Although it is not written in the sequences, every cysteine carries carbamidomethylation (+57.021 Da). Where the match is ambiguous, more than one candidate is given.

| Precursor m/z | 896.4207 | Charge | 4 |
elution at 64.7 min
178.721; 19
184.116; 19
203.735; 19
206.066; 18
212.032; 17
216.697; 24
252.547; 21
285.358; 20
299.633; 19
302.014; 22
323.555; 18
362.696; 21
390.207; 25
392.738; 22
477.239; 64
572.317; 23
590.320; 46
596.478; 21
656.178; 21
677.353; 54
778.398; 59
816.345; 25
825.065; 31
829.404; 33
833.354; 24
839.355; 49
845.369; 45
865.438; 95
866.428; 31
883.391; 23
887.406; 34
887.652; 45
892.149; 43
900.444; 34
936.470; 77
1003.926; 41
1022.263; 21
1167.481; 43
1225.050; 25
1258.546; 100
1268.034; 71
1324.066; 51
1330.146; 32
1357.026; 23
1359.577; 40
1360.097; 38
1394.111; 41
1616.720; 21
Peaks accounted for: 390.207 y3 | 477.239 y4 | 590.320 y5 | 677.353 y6 | 778.398 y7 | 865.438 y8 | 936.470 y9 | 1003.926 b17^2 | 1167.481 b20^2 | 816.345 b21^3 | 845.369 b22^3 | 572.317 y5-H2O | 1258.546 b22-H2O^2 | 1394.111 b25-H2O^2 | 892.149 prec-NH3^4
Peptide: KKEDPISWMEGTMEDQTPDDISLASTSLSTNR
Posterior probability: 90%
Mods: none
Molecular formula: C149H240N40O58S2
Theoretical neutral mass: 3581.6502 Da
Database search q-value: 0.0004
Observed mass: 3581.654 Da

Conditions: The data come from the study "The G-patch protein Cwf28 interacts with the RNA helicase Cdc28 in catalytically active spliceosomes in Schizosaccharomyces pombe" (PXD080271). The biological source of the sample is Schizosaccharomyces pombe. The study asks which proteins associate with the essential fission yeast G-patch protein Cwf28, to place it within the spliceosome. Native Cwf28-containing complexes were isolated by tandem affinity purification from a TAP-tagged strain and identified by LC-MS/MS. Two biological replicates were each measured in technical duplicate, with no control pulldown. Sample conditions: strain: h- cwf28-TAP::KanMX4; genotype: Cwf28 C-terminally TAP-tagged; material: tandem affinity purification eluate from cells; treatment: bait: Cwf28-TAP; medium: YE + 5S, 32 °C; extract: tandem affinity purification, tryptic digest. The protein sample was treated with trypsin for digestion. Fragment spectra were generated by HCD and measured on LTQ Orbitrap Elite.